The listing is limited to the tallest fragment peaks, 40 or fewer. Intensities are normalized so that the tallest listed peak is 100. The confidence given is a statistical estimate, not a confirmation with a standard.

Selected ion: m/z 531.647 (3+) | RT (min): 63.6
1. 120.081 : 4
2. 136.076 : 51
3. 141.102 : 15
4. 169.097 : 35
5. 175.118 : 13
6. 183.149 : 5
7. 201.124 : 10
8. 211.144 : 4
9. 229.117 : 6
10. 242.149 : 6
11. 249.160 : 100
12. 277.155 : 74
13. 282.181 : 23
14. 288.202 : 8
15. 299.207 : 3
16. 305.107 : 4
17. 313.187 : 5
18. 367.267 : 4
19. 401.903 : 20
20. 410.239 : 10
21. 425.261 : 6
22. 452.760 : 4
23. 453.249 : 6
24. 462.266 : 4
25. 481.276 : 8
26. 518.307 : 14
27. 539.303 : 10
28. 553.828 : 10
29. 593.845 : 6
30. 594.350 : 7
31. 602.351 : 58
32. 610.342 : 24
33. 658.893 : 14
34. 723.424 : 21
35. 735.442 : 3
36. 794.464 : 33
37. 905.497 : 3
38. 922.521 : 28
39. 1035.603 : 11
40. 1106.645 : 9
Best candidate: LYLPALQALANHIR, probability 0.99
Mods: none
Bonds covered: 12 of 13
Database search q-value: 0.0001
Taxon: Psylliodes chrysocephalus
Neutral mass: 1591.919 Da
Explained peaks:
136.076 → immonium Y
141.102 → int. PA-CO
169.097 → int. PA
175.118 → y1
183.149 → int. LP-CO
211.144 → int. LP
242.149 → int. LQ
249.160 → a2
277.155 → b2
282.181 → int. LPA
288.202 → y2
313.187 → int. ALQ
401.903 → y11 3+
410.239 → int. PALQ
425.261 → y3
453.249 → y8-NH3 2+
481.276 → int. PALQA
518.307 → y9 2+
539.303 → y4
553.828 → y10 2+
602.351 → y11 2+
610.342 → y5
658.893 → y12 2+
723.424 → y6
794.464 → y7
905.497 → y8-NH3
922.521 → y8
1035.603 → y9
1106.645 → y10

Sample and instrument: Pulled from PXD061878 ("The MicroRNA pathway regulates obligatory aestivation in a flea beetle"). The sample was sourced from Psylliodes chrysocephalus. Experimental condition: material: whole body, adult females (pool of 4). enzyme=trypsin. Instrument: Q Exactive, HCD.